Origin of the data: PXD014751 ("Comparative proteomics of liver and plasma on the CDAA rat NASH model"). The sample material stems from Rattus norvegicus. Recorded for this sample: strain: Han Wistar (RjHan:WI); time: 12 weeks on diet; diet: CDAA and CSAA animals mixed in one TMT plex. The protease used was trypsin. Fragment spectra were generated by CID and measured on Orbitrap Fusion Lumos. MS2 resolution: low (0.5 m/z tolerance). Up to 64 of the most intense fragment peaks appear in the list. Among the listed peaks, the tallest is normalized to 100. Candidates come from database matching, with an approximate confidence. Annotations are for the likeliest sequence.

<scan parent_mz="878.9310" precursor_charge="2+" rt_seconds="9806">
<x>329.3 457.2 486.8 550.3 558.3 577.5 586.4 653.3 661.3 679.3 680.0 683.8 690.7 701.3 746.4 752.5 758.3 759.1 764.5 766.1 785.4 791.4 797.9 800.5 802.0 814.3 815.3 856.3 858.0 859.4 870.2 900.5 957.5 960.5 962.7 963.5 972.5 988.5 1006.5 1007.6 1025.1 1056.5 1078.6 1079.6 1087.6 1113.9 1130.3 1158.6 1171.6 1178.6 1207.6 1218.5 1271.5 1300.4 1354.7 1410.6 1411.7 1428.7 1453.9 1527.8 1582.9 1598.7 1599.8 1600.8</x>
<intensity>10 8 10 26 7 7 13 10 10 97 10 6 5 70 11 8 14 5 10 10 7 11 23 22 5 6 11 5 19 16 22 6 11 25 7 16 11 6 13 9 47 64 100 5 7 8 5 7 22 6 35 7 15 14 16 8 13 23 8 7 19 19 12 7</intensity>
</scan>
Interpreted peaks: 329.3 b1 | 457.2 b2 | 550.3 y4 | 558.3 a3 | 586.4 b3 | 661.3 y5-H2O | 679.3 y5 | 701.3 b4 | 800.5 b5 | 870.2 parent-H2O++ | 957.5 y7 | 963.5 b6 | 1056.5 y8 | 1078.6 b7 | 1079.6 b7 isotope | 1171.6 y9 | 1207.6 b8 | 1354.7 b9 | 1410.6 y11-H2O | 1411.7 y11-NH3 | 1428.7 y11 | 1453.9 b10 | 1582.9 b11
Putative peptide: [TMT6plex]-VQEDVYDEFVER, probability 99%
Modifications: a TMT 6/10/11-plex tag on the N-terminus; Calculated mass: 1755.8518 Da; Error: -2.5 ppm; Bond coverage: 11 of 11; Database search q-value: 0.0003; Precursor neutral mass: 1755.847 Da; Termini: one end was not made by the enzyme; Order not fixed by the main ion series: none